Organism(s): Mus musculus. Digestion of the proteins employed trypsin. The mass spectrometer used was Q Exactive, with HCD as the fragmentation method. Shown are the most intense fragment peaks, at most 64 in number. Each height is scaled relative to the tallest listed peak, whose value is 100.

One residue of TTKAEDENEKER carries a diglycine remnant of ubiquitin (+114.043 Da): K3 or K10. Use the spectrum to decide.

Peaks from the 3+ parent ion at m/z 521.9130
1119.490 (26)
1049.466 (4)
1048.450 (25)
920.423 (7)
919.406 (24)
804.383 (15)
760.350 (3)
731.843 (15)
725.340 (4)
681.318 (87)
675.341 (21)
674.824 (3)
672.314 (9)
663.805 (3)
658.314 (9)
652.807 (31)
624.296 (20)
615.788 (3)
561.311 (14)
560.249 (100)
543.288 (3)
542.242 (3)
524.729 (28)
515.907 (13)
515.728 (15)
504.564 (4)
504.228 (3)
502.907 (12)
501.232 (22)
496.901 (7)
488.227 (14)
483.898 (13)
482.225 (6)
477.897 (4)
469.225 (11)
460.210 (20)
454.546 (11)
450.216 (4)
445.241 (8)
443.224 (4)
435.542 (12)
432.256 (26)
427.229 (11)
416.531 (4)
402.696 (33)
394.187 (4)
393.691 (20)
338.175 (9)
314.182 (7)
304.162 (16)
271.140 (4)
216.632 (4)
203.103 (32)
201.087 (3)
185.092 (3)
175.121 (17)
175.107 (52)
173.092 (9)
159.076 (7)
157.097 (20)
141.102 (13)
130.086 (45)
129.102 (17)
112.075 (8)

Position of the modification: K3. Written out: TTK(+114.04)AEDENEKER. On the basis of y6^2+ at 402.696, y8^2+ at 524.729 and y9^2+ at 560.249, the site that fits is K3, not K10.

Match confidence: high
Annotated peaks:
560.249  y9^2+
681.318  y10^2+
175.107  a2
402.696  y6^2+
203.103  b2
524.729  y8^2+
1119.490  y9
432.256  y3
1048.450  y8
919.406  y7
501.232  int. ENEK
675.341  y5
460.210  y7^2+
393.691  y6-H2O^2+
175.121  y1
304.162  y2
804.383  y6
515.728  y8-H2O^2+
731.843  y11^2+
488.227  y11^3+
515.907  precursor-H2O^3+
454.546  y10^3+
427.229  b3-H2O
173.092  int. AE-CO
658.314  y5-NH3
338.175  y5^2+
672.314  y10-H2O^2+
445.241  b3
314.182  int. K(+114.04)A
216.632  y3^2+
443.224  int. K(+114.04)AE
394.187  y6-NH3^2+
185.092  b2-H2O
543.288  y4-H2O
201.087  int. AE
760.350  b6